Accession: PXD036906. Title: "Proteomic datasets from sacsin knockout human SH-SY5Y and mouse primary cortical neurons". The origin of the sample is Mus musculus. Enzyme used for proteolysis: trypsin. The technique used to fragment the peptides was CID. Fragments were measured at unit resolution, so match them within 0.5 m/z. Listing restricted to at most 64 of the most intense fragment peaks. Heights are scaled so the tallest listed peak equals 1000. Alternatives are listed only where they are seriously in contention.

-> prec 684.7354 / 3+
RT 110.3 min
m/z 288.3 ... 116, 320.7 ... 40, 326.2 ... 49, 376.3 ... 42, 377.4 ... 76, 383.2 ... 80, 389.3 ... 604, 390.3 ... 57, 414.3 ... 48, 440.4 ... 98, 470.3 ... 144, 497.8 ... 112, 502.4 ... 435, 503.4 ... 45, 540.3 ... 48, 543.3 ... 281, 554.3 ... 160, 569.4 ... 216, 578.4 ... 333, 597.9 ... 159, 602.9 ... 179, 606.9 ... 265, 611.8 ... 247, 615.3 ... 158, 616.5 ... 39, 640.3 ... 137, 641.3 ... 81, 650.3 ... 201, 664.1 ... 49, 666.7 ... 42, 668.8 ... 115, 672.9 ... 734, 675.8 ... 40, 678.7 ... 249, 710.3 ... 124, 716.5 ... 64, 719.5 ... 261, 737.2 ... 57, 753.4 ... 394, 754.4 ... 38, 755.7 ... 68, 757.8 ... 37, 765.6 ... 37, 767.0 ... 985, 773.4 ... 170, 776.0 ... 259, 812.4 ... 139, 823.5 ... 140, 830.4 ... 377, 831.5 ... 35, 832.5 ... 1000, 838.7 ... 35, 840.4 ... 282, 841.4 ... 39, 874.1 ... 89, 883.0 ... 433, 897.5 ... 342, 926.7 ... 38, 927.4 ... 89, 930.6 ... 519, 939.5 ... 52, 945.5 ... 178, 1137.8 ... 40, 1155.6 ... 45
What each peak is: y2 at 288.3; y3 at 389.3; y4 at 502.4; y5 at 615.3; y6 at 716.5; y7 at 773.4; y8 at 830.4; y9 at 945.5; y11 at 1155.6; y11++ at 578.4; y12++ at 606.9; y13++ at 650.3; b2 at 414.3; b3 at 543.3; b5 at 753.4; b6 at 840.4; b7 at 897.5; b9++ at 554.3; b10++ at 611.8; b12++ at 668.8; b13++ at 719.5; b14++ at 776.0; b15++ at 832.5; b16++ at 883.0; b17++ at 939.5; y11-H2O++ at 569.4; y12-H2O++ at 597.9; b10-H2O++ at 602.9; b13-H2O++ at 710.3; b14-H2O++ at 767.0; b15-H2O++ at 823.5; b16-H2O++ at 874.1; b17-H2O++ at 930.6; b4 or b11++ at 640.3; y8-H2O or a6 at 812.4; precursor-H2O+++ at 678.7; y3 isotope at 390.3; y4 isotope at 503.4; y5 isotope at 616.5; b5 isotope at 754.4; y8 isotope at 831.5; b6 isotope at 841.4
Best hit: [TMT6plex]-AIEPLSGPLDGGTLLTIR (99%)
Calculated monoisotopic mass: 2051.1829 Da
Intensity explained: 83%
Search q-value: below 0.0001
From protein: Plexin-D1 (Plxnd1, Q3UH93)
Location: 897-914
Organism: Mus musculus
Measured neutral mass: 2051.184 Da
Residues the ladder does not order: A1-I2, P4-L5, P8-L9